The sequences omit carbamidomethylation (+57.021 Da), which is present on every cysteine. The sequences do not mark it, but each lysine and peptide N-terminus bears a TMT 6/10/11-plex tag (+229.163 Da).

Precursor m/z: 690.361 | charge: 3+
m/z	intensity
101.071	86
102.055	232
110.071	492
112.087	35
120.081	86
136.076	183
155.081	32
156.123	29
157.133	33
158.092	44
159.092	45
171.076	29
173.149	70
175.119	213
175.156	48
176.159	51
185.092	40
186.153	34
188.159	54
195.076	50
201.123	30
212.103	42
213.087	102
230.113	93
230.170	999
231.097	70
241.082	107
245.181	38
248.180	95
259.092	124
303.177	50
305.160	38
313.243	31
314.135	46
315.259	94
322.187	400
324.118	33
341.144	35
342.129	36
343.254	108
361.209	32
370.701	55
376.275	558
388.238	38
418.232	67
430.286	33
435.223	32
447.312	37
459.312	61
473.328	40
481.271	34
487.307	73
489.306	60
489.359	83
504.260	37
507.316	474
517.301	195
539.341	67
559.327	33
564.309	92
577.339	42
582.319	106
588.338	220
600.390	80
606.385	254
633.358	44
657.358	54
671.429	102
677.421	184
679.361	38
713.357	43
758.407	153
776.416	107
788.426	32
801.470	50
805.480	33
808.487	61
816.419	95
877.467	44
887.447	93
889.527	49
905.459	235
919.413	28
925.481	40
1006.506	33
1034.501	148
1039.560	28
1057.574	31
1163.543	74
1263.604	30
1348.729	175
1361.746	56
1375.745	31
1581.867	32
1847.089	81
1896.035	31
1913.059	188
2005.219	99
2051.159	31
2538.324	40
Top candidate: MGVASTEEETQAVMK (very high)
Modifications: only the fixed ones | Elemental formula: C81[13C]8H151N19[15N]2O30S2 | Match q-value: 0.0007 | Taxon: Homo sapiens | Observed mass: 2068.061 Da | Residues whose order the peaks leave open: S5-T6
Annotated peaks: {"immonium Q": 101.07, "immonium E": 102.06, "intact tag": 230.17, "b1": 361.21, "y1": 376.28, "b2": 418.23, "a3": 489.31, "y2": 507.32, "b3": 517.30, "b4": 588.34, "y3": 606.39, "b5-H2O": 657.36, "y4": 677.42, "b6-H2O": 758.41, "b6": 776.42, "y5": 805.48, "a7": 877.47, "b7-H2O": 887.45, "b7": 905.46, "a8": 1006.51, "b8": 1034.50, "b9": 1163.54}

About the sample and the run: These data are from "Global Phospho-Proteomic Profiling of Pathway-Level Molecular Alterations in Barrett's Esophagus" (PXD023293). The sample was sourced from Homo sapiens. Sample conditions: material: esophageal biopsy; multiplexed: Barrett's esophagus, paired adjacent normal and non-Barrett's control biopsies. Enzyme used for proteolysis: trypsin. Instrument = Q Exactive HF-X. The peak lists were processed by MaxQuant, which moves fragments of known charge to their 1+ m/z.